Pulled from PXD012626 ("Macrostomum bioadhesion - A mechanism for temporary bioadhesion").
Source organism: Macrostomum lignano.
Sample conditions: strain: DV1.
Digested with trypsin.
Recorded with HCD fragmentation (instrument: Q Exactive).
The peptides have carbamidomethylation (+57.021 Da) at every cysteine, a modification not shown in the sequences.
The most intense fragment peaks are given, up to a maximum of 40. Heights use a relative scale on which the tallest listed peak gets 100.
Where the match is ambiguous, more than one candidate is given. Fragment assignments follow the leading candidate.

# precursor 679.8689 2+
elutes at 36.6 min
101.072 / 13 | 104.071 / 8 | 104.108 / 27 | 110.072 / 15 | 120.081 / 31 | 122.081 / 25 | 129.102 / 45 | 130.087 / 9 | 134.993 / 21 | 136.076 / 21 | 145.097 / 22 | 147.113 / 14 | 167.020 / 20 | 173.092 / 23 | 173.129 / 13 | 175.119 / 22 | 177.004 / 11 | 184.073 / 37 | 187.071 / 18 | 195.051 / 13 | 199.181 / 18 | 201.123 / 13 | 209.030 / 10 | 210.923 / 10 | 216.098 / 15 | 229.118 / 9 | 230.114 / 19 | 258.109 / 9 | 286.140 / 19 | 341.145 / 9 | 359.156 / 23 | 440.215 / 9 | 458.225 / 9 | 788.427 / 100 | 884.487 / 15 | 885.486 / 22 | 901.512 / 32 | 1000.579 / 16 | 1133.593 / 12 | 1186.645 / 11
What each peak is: y1 +R = 175.119, y7 = 788.427, y8 +L = 901.512, y9 +V = 1000.579, y11 +GE = 1186.645, b2 +TA = 173.092, b3 +G = 230.114, b4 +E = 359.156, b5 +V = 458.225, y8-NH3 = 884.487, b4-H2O = 341.145, b5-H2O = 440.215, a2 = 145.097, internal AGE = 258.109, internal GEV = 286.140
Best match: TAGEVLPTLSTNR
ID confidence: firm, 99%
Modifications: none
Precursor error: +2.3 ppm
Backbone bonds with an ion: 6 of 12
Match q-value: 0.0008
Protein: Prefoldin subunit 2 (BOX15_Mlig000929g2, A0A267GCQ8)
Protein positions: 91-103
Taxon: Macrostomum lignano
Neutral mass: 1357.723 Da
Residues the ladder does not order: T1-A2, P7-N12